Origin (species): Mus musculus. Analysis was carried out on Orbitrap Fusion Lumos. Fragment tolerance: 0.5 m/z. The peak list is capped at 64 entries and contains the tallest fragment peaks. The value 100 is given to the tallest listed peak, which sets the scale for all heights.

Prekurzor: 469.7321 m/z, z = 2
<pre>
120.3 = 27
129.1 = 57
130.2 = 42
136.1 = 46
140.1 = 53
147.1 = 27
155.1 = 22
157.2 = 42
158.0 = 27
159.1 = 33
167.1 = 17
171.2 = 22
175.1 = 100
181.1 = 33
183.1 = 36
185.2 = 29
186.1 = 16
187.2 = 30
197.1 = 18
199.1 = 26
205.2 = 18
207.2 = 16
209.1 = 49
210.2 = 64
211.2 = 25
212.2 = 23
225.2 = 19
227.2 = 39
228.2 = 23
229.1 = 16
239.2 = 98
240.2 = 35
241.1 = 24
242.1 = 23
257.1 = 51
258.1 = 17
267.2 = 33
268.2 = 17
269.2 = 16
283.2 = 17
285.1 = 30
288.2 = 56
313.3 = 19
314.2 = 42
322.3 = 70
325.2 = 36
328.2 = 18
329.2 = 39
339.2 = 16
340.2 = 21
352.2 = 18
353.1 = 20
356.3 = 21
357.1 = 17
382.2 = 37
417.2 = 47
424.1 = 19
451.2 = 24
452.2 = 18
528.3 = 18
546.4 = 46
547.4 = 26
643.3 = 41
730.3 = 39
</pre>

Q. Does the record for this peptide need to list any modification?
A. Yes, the peptide bears cyclisation to pyroglutamate on the N-terminus.

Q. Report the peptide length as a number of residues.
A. The peptide is 8 residues long.

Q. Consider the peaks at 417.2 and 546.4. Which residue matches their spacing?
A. gap=129.2; residue=glutamate (E); residue mass=129.0

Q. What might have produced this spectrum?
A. [-17.0265]-QPSPEELR
Conf.: 99%

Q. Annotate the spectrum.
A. y1+ at 175.1, a2+ at 181.1, b2+ at 209.1, y2+ at 288.2, y5++ at 322.3, y3+ at 417.2, y4+ at 546.4, y5+ at 643.3, y6+ at 730.3